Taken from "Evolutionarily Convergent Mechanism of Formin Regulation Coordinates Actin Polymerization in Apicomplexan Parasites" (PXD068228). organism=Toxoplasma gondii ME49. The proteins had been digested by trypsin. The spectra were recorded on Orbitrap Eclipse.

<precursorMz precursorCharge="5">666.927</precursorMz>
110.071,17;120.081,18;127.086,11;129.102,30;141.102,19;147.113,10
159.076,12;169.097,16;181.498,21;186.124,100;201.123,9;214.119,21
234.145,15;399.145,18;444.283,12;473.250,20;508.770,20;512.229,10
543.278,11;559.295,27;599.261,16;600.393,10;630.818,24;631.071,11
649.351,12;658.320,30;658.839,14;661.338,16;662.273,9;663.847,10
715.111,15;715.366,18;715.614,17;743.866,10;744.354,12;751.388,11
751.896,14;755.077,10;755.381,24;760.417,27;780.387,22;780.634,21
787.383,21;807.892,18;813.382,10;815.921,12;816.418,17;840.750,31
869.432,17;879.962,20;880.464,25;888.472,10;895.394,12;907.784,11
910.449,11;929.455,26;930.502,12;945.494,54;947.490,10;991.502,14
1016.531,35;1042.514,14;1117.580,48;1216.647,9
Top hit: NVTC[Carbamidomethyl]HLSPC[Carbamidomethyl]FEQVKEGDIVTAGQC[Carbamidomethyl]RPLSK
Certainty: 99%
Modifications: carbamidomethylation on C4, carbamidomethylation on C9 and carbamidomethylation on C24 | Calculated monoisotopic mass: 3329.5955 Da | Intensity explained: 52% | Backbone bonds with an ion: 14 of 28 | Protein: Small ribosomal subunit protein uS17 (RPS11, A0A125YQR6) | Order not fixed by the main ion series: N1-V2, T3-L6, S7-V13, G16-I18, C24-R25, P26-L27
Ions assigned:
110.071,17 (immonium H);120.081,18 (immonium F);127.086,11 (unknown);129.102,30 (y1-18);141.102,19 (unknown);147.113,10 (y1)
159.076,12 (unknown);169.097,16 (unknown);181.498,21 (unknown);186.124,100 (a2);201.123,9 (internal VT);214.119,21 (b2)
234.145,15 (y2);399.145,18 (internal TC[Carbamidomethyl]H);444.283,12 (y4);473.250,20 (y8^2);508.770,20 (y9^2);512.229,10 (internal TC[Carbamidomethyl]HL)
543.278,11 (unknown);559.295,27 (y10^2);599.261,16 (unknown);600.393,10 (unknown);630.818,24 (unknown);631.071,11 (unknown)
649.351,12 (unknown);658.320,30 (unknown);658.839,14 (unknown);661.338,16 (unknown);662.273,9 (unknown);663.847,10 (unknown)
715.111,15 (unknown);715.366,18 (unknown);715.614,17 (unknown);743.866,10 (unknown);744.354,12 (unknown);751.388,11 (y14^2)
751.896,14 (y14^2 iso1);755.077,10 (unknown);755.381,24 (unknown);760.417,27 (y6);780.387,22 (unknown);780.634,21 (unknown)
787.383,21 (unknown);807.892,18 (unknown);813.382,10 (unknown);815.921,12 (y15^2);816.418,17 (y15^2 iso1);840.750,31 (unknown)
869.432,17 (y23^3);879.962,20 (y16^2);880.464,25 (y16^2 iso1);888.472,10 (y7);895.394,12 (unknown);907.784,11 (unknown)
910.449,11 (unknown);929.455,26 (unknown);930.502,12 (unknown);945.494,54 (y8);947.490,10 (unknown);991.502,14 (unknown)
1016.531,35 (y9);1042.514,14 (unknown);1117.580,48 (y10);1216.647,9 (y11)